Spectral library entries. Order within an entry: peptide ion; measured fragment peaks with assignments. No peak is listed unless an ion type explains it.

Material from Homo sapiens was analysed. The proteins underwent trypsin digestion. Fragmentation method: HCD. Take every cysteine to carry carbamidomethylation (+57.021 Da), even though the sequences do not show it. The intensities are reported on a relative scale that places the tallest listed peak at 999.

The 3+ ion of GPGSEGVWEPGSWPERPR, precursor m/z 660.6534
127.087 503 a2
155.082 488 b2
159.092 313 imm. W
175.120 41 y1
212.103 224 b3
217.083 36 int. SE
224.103 54 int. PGS-H2O
242.114 62 int. PGS
271.140 80 a4
272.172 37 y2
281.125 144 b4-H2O
299.135 172 b4
371.157 38 int. PGSE
410.167 204 b5-H2O
428.177 164 b5
532.769 44 y9-NH3²⁺
541.281 441 y9²⁺
556.276 33 a7
566.258 72 b7-H2O
584.269 64 b7
605.803 205 y10²⁺
641.643 261 y17³⁺
654.370 50 y5
654.648 201 p-H2O³⁺
654.984 354 p-H2O³⁺ iso1
698.843 856 y11²⁺
748.377 156 y12²⁺
776.888 999 y13²⁺
841.411 450 y14²⁺
884.921 187 y15²⁺
885.427 307 y15²⁺ iso1
904.431 68 y16-H2O²⁺
913.437 822 y16²⁺
1081.556 52 y9
1140.493 38 b12
Estimated probability: 0.99

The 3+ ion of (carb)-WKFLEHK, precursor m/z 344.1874
84.045 54 imm. E-H2O
84.081 764 imm. K-NH3
86.097 680 imm. L/I
101.108 44 imm. K
102.055 124 imm. E
110.071 492 imm. H
120.081 777 imm. F
129.102 332 y1-H2O
130.086 161 y1-NH3
142.589 101 y2²⁺
147.113 190 y1
159.092 999 imm. W
198.105 30 y3-H2O²⁺
266.161 272 y2-H2O
284.171 368 y2
337.184 192 y5²⁺
341.160 32 b2-NH3
358.186 56 b2
380.191 53 int. LEH
395.204 276 y3-H2O
401.233 39 y6²⁺
413.213 147 y3
505.257 38 b3
526.302 293 y4
673.365 155 y5
Estimated probability: 0.99